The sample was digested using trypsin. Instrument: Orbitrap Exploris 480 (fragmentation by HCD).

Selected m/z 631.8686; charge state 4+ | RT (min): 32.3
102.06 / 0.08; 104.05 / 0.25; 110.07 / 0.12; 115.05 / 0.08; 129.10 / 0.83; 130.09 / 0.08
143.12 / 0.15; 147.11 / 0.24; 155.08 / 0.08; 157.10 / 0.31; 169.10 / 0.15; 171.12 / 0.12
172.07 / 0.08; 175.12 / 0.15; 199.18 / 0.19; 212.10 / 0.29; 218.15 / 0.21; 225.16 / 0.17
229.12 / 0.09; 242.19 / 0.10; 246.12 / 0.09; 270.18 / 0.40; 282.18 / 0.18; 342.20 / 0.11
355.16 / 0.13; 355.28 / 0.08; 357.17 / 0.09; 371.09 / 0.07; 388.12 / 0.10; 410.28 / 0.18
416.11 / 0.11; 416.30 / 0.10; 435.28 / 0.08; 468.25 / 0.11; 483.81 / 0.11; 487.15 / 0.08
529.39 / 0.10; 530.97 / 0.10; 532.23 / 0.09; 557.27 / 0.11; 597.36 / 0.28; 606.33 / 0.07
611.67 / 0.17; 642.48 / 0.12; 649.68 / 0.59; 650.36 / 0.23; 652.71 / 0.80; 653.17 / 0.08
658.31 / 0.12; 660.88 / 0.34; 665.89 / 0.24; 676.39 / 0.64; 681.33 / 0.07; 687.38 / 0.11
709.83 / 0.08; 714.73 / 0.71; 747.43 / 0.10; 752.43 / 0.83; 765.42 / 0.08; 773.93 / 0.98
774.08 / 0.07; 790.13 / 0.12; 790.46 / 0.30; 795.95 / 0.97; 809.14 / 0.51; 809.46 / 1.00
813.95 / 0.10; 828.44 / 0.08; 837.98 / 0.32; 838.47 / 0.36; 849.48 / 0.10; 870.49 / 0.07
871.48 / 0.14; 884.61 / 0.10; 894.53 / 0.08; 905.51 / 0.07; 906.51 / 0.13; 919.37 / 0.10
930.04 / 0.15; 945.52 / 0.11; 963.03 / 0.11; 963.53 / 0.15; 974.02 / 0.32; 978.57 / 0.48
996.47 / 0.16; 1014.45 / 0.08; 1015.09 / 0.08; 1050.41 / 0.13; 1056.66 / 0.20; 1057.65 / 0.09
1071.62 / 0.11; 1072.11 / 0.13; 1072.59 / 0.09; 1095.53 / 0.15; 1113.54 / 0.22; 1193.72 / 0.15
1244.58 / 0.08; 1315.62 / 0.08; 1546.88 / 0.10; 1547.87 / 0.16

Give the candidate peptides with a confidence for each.
VGLLDAPALKPEPAADRVPPWLAK
Posterior probability: 99%
Alternative assignments: none

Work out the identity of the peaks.
147.11 -> y1, 218.15 -> y2, 483.81 -> y8++, 660.88 -> y12++, 1546.88 -> y14, 773.93 -> y14++, 837.98 -> y15++, 894.53 -> y16++, 930.04 -> y17++, 978.57 -> y18++, 652.71 -> y18+++, 676.39 -> y19+++, 1071.62 -> y20++, 714.73 -> y20+++, 752.43 -> y21+++, 790.13 -> y22+++, 809.14 -> y23+++, 157.10 -> b2, 270.18 -> b3, 130.09 -> y1-NH3, 765.42 -> y14-NH3++, 1057.65 -> b11-H2O, 849.48 -> b17-NH3++, 129.10 -> a2, 242.19 -> a3, 143.12 -> GL-CO internal, 169.10 -> AP internal, 171.12 -> GL internal, 229.12 -> LD internal, 282.18 -> PAL internal, 342.20 -> LLD internal, 355.16 -> DAPA internal, 410.28 -> PALK internal, 102.06 -> E immonium, 790.46 -> y22+++ M+1

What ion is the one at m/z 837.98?
m/z 837.98 is labelled y15++, which refers to the last 15 residues (KPEPAADRVPPWLAK), charge 2+.